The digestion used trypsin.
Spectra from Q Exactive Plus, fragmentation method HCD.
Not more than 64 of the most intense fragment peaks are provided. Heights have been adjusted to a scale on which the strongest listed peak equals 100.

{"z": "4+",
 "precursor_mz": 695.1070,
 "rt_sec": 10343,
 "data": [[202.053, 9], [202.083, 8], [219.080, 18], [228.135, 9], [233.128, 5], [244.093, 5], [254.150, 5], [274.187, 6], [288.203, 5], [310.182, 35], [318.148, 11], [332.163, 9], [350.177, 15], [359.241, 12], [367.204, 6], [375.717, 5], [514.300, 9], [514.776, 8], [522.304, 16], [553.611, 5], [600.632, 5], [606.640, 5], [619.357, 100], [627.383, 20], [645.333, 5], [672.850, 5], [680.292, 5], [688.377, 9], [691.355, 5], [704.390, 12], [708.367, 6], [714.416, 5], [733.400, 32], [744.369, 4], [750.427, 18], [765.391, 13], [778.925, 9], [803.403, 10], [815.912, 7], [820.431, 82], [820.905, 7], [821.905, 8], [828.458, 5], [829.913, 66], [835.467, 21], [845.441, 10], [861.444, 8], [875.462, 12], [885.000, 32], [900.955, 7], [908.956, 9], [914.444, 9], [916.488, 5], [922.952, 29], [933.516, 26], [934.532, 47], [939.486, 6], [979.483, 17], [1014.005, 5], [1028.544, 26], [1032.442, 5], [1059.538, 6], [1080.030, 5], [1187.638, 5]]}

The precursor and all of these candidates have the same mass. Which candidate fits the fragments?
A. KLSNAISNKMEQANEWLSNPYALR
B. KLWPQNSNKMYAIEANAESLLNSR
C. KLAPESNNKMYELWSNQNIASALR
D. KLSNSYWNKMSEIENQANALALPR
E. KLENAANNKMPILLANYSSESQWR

Final answer: A, KLSNAISNKMEQANEWLSNPYALR. The b and y ion matches total 20 for A, 0 for B, 2 for C, 0 for D and 0 for E.

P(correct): 0.99
Peaks accounted for:
internal-SN: 202.083
internal-NE: 244.093
y2: 288.203
y5 2+: 310.182
internal-PYA: 332.163
y3: 359.241
y6 2+: 367.204
b5: 514.300
y4: 522.304
b15 3+: 553.611
y5: 619.357
b6: 627.383
b12 2+: 672.850
b13 2+: 708.367
b7: 714.416
y6: 733.400
b14 2+: 765.391
y7-NH3: 803.403
y7: 820.431
b15-H2O 2+: 820.905
b8: 828.458
b15 2+: 829.913
b16-NH3 2+: 914.444
y8-NH3: 916.488
b16 2+: 922.952
y8: 933.516
b18-H2O 2+: 1014.005
b19 2+: 1080.030